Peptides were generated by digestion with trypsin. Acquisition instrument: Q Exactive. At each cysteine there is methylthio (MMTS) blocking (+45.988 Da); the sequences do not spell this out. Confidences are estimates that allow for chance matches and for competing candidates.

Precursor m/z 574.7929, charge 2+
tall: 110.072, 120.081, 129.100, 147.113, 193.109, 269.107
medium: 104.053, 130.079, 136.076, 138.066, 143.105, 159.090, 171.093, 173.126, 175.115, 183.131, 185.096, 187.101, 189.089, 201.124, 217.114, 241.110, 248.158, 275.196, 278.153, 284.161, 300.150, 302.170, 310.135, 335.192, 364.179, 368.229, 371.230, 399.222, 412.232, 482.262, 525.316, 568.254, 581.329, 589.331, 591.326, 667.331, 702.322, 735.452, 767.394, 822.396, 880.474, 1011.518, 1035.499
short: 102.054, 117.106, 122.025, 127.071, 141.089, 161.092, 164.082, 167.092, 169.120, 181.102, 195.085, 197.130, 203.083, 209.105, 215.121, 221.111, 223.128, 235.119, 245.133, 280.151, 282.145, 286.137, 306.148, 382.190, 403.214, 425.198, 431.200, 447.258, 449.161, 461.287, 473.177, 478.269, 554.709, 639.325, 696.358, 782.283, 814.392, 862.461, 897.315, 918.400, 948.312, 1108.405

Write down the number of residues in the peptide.
Length: 10 residues.

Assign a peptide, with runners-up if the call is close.
HMLADVFSTK (near certain, 99%)

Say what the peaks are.
147.113 y1 | 248.158 y2 | 335.192 y3 | 482.262 y4 | 581.329 y5 | 696.358 y6 | 767.394 y7 | 880.474 y8 | 1011.518 y9 | 269.107 b2 | 382.190 b3 | 568.254 b5 | 814.392 b7 | 862.461 y8-H2O | 364.179 b3-H2O | 241.110 a2 | 161.092 internal ST-CO | 189.089 internal ST | 245.133 internal ML | 399.222 internal LADV | 104.053 M immonium | 110.072 H immonium | 120.081 F immonium

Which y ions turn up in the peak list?
y1, y2, y3, y4, y5, y6, y7, y8 and y9.

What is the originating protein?
Translin-associated protein X (TSNAX, A0A8V0Y327), residues 307 to 316.

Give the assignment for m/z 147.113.
mz=147.113; ion=y1; description=the last residue (K), charge 1+

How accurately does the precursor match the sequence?
We calculate m/z 574.7921, so the error is +1.5 ppm.